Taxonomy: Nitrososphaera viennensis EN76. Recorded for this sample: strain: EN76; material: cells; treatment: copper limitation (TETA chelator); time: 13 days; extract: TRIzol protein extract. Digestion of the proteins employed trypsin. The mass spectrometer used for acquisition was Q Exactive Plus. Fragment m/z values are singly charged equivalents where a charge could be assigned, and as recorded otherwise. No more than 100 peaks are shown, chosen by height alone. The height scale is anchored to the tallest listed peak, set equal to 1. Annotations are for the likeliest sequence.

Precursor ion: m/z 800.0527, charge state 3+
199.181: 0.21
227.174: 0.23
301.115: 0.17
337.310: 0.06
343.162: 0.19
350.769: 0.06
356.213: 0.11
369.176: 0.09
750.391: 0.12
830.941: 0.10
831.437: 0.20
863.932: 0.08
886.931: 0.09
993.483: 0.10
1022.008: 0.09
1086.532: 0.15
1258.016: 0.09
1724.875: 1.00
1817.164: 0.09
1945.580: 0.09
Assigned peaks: 1724.875: y15 | 343.162: b3 | 301.115: internal NDA
Peptide: INDAMEPEARPTVPVM(+15.99)ENNVR (0.55)